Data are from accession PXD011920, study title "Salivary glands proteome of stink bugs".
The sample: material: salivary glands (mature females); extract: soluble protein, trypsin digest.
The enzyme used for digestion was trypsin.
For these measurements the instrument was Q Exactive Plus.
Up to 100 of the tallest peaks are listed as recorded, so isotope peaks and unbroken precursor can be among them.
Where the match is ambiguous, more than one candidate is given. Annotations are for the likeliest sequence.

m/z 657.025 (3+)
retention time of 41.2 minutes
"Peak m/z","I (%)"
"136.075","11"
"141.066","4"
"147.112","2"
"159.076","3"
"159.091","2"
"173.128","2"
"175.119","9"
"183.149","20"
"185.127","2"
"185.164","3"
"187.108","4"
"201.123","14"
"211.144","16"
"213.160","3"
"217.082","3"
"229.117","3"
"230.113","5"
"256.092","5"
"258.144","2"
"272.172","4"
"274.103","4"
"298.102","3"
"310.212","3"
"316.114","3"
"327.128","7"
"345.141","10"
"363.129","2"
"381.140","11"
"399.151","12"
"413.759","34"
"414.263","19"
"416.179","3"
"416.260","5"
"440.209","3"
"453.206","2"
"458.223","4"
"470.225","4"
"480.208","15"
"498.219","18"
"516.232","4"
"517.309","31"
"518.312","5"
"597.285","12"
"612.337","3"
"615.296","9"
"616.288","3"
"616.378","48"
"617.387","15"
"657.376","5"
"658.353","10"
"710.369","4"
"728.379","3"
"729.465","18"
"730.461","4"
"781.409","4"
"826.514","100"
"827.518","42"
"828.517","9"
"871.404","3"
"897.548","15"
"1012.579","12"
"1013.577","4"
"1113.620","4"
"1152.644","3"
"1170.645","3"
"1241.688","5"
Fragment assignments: y7 at 826.514 | y5 at 616.378 | y7 M+1 at 827.518 | y7^2 at 413.759 | y4 at 517.309 | PI-CO internal at 183.149 | y7^2 M+1 at 414.263 | y6 at 729.465 | b5-H2O at 498.219 | PI internal at 211.144 | y5 M+1 at 617.387 | y8 at 897.548 | TV internal at 201.123 | b4-H2O at 399.151 | b6-H2O at 597.285 | y9 at 1012.579 | AGTD internal at 345.141 | y1 at 175.119 | y7 M+2 at 828.517 | b6 at 615.296 | y4 M+1 at 518.312 | y3 at 416.260 | GTD-H2O internal at 256.092 | TQ internal at 230.113 | y12 at 1241.688 | b5 at 516.232 | b7-H2O at 710.369 | y9 M+1 at 1013.577 | b8-H2O at 781.409 | GTD internal at 274.103 | y10 at 1113.620 | y11-H2O at 1152.644 | b3-H2O at 298.102 | y11 at 1170.645 | PIV internal at 310.212 | TD internal at 217.082 | b7 at 728.379 | VL-CO internal at 185.164 | a2 at 159.076 | b3 at 316.114 | VL internal at 213.160 | y12-H2O^2 at 612.337 | LA internal at 185.127 | TV-CO internal at 173.128
ID: EGETVVLAGTDAPIVTQIR (0.99)
Molecular formula: C85H145N23O30 | Monoisotopic mass: 1968.0528 Da | Intensity explained: 83% | Order taken from the database: E1-E3, T4-V5, Q17-I18